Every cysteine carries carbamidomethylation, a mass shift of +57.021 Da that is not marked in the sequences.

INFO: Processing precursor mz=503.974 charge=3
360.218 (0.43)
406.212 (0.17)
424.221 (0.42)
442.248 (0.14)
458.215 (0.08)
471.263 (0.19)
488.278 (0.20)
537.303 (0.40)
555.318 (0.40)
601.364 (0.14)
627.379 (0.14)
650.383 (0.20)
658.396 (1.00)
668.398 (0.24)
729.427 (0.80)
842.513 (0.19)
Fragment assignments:
360.22  y4
424.22  b5-H2O
471.26  y5-NH3
488.28  y5
537.30  b6-H2O
555.32  b6
601.36  y6
650.38  b7-H2O
658.40  y7
668.40  b7
729.43  y8
842.51  y9
Candidate: SGPTVILLAGLQGVGK
Estimated probability: 90%
Mods: none; Theoretical neutral mass: 1508.8926 Da; Matched intensity: 90%; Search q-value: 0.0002; Residues whose order the peaks leave open: S1-I6, G13-K16

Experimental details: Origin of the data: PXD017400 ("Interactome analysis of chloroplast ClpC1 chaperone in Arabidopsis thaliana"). The sample comes from Arabidopsis thaliana. Recorded for this sample: material: rosette leaf, StrepTactin affinity eluate. The proteins had been digested by trypsin. Note that the instrument was Q Exactive.